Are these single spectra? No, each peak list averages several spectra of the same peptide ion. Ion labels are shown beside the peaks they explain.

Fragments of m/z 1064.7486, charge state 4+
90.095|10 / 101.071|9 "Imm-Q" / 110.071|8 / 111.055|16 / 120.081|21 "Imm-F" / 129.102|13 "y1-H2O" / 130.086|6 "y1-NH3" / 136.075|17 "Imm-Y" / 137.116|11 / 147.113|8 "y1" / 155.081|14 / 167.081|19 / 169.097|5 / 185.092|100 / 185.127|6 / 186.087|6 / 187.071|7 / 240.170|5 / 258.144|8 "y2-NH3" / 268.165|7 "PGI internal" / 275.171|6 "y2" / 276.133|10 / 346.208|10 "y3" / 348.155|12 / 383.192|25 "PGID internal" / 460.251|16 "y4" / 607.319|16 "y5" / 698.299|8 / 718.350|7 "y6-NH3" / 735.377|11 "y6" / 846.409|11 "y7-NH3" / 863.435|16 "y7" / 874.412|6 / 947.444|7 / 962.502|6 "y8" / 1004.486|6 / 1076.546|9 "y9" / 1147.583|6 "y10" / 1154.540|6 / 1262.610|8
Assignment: [Acetyl]-TM[Oxidation]YATLEEAIDAAREEFLADNPGIDAENANVQQFNAQK
Match confidence: 0.90
Mods: acetylation on the N-terminus and oxidation on M2; Calculated monoisotopic mass: 4254.9652 Da; Residues the ladder does not order: T1-N28

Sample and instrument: The sample material stems from Escherichia coli. Acquired with HCD fragmentation.